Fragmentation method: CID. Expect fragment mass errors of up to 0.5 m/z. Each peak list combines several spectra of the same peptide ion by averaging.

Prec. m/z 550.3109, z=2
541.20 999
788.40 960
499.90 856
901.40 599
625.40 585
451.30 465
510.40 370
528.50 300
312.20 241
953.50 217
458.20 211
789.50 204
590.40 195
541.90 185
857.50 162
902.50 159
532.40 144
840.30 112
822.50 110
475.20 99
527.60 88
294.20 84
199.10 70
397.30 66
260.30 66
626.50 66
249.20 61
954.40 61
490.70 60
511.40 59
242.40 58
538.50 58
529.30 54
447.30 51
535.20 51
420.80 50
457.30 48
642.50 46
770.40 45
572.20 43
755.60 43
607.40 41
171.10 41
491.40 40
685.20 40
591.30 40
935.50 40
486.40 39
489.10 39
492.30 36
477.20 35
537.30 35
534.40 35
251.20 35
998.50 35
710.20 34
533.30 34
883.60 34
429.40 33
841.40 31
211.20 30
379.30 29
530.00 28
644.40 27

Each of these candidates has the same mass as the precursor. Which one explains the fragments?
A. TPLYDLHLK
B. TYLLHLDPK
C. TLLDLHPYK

A: TPLYDLHLK. Match counts for b and y ions: 17 for A, 5 for B and 4 for C.

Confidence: 0.99
Peak assignments:
y2	260.30
y3	397.30
y4	510.40
y5	625.40
y6	788.40
y7	901.40
y7 2+	451.30
y8	998.50
y8 2+	499.90
b2	199.10
b3	312.20
b4	475.20
b5	590.40
b7	840.30
b8	953.50
y3-H2O	379.30
y5-H2O	607.40
y6-H2O	770.40
y7-H2O	883.60
b3-H2O	294.20
b4-H2O	457.30
b4-NH3	458.20
b5-H2O	572.20
b7-H2O	822.50
b8-H2O	935.50
a2	171.10
a4	447.30
p-H2O 2+	541.20
y4 isotope	511.40
b5 isotope	591.30
y5 isotope	626.50
y6 isotope	789.50
b7 isotope	841.40
y7 isotope	902.50
b8 isotope	954.40